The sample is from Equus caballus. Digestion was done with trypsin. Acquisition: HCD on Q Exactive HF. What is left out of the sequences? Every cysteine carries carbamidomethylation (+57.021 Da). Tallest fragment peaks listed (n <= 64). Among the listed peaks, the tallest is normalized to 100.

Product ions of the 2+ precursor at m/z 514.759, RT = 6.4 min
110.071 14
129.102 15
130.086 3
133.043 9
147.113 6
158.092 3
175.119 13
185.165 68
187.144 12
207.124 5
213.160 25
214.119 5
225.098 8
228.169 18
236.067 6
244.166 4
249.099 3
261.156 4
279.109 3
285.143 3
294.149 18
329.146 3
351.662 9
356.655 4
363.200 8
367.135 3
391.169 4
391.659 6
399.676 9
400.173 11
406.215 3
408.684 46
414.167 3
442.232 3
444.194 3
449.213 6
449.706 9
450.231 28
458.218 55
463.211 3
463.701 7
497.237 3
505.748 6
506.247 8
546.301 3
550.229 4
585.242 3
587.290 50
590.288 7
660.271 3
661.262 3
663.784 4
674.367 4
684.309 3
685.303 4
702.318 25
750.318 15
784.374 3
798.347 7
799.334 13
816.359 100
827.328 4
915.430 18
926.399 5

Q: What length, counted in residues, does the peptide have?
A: 9 amino acid residues.

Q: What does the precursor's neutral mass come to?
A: Subtract 1.00728 from the m/z and multiply the result by 2: 1027.503 Da.

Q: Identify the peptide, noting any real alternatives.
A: IVNDHSSTR, probability 0.99

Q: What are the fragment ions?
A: 175.119: y1, 363.200: y3, 450.231: y4, 587.290: y5, 294.149: y5++, 702.318: y6, 351.662: y6++, 816.359: y7, 408.684: y7++, 915.430: y8, 458.218: y8++, 213.160: b2, 442.232: b4, 158.092: y1-NH3, 285.143: y5-H2O++, 684.309: y6-H2O, 798.347: y7-H2O, 799.334: y7-NH3, 399.676: y7-H2O++, 400.173: y7-NH3++, 449.213: y8-H2O++, 449.706: y8-NH3++, 185.165: a2, 506.247: parent-NH3++, 214.119: int. VN, 225.098: int. HS, 329.146: int. VND, 367.135: int. NDH, 110.071: Imm-H